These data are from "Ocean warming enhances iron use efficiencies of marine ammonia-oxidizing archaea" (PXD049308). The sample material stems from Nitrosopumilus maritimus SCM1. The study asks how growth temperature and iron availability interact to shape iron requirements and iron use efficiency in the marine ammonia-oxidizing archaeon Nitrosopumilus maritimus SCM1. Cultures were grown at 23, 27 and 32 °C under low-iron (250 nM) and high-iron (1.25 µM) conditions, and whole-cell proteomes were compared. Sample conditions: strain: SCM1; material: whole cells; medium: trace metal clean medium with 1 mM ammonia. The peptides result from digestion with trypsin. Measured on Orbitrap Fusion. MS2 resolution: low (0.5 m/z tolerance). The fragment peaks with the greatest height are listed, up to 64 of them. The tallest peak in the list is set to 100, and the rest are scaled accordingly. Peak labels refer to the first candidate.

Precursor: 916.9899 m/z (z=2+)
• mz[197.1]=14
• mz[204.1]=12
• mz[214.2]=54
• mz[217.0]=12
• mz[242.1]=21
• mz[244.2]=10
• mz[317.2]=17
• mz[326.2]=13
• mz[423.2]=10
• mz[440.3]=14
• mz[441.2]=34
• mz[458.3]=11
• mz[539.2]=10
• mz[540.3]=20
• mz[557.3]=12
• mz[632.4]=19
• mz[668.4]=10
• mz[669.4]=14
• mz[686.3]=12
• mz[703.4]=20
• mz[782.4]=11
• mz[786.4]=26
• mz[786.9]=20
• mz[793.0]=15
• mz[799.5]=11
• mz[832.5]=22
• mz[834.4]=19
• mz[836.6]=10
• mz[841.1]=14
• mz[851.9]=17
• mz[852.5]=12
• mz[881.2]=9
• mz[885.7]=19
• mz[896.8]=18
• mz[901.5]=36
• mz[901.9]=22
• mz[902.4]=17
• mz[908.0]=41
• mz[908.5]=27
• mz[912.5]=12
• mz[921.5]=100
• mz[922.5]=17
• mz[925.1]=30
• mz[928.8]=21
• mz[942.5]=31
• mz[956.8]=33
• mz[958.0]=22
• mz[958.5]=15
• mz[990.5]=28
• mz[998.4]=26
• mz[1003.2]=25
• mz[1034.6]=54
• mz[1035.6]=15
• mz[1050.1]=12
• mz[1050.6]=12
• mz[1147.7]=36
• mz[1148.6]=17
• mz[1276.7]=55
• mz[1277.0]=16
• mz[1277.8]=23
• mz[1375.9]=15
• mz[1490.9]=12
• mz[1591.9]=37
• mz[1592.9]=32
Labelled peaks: 204.1: y2, 214.2: a2, 242.1: b2, 317.2: y3, 326.2: b3-NH3, 440.3: b4-H2O, 441.2: b4-NH3, 458.3: b4, 539.2: b5-H2O, 540.3: b5-NH3, 557.3: b5, 632.4: y6, 668.4: b6-H2O, 669.4: b6-NH3, 686.3: b6, 703.4: y7, 782.4: b7-NH3, 799.5: b7, 834.4: y8, 908.0: precursor-H2O++, 912.5: b8, 921.5: y9, 922.5: y9 iso1, 1034.6: y10, 1035.6: y10 iso1, 1147.7: y11, 1148.6: y11 iso1, 1276.7: y12, 1375.9: y13, 1490.9: y14, 1591.9: y15, 1592.9: y15 iso1
Call: QITDVELLSMASEVLGK
P(correct): 99%
Theoretical neutral mass: 1831.9601 Da; Precursor mass error: +2.8 ppm; Share of listed intensity explained: 56%; Cleavages seen: 12 of 16; Protein: 2-isopropylmalate synthase (Nmar_1070, A9A4I8); Organism: Nitrosopumilus maritimus